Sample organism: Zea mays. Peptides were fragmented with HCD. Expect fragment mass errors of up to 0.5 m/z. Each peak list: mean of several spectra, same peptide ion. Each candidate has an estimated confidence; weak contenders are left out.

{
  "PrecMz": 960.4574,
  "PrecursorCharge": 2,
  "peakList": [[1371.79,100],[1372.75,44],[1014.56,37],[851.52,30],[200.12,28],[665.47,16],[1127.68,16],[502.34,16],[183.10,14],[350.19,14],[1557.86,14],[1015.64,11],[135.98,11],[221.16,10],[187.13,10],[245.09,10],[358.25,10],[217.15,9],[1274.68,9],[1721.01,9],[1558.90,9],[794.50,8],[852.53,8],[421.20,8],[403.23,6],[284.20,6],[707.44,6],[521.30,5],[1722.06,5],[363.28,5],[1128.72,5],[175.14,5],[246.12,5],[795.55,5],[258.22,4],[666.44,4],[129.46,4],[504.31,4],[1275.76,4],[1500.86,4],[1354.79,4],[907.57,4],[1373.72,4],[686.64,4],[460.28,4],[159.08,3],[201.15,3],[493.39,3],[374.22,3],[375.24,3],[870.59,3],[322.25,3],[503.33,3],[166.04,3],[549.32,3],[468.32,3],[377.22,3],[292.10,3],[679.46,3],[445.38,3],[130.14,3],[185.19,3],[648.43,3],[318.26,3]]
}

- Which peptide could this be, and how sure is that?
  AQYGEPFLYWYGAQAR (99%)

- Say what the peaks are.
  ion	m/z
y11	1371.79
y11 isotope	1372.75
y8	1014.56
y7	851.52
b2	200.12
y6	665.47
y9	1127.68
y5	502.34
b2-NH3	183.10
y13	1557.86
y8 isotope	1015.64
immonium Y	135.98
y10	1274.68
y14	1721.01
y13 isotope	1558.90
y7 isotope	852.53
b4-NH3	403.23
a5	521.30
y14 isotope	1722.06
b3	363.28
y9 isotope	1128.72
y1	175.14
y6 isotope	666.44
y10 isotope	1275.76
y12	1500.86
y11-NH3	1354.79
y11++	686.64
immonium W	159.08
y3	374.22
y5 isotope	503.33
b5	549.32
y4	445.38
y6-NH3	648.43

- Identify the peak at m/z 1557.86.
  That's y13 at m/z 1557.86, in other words the last 13 residues (GEPFLYWYGAQAR), charge 1+.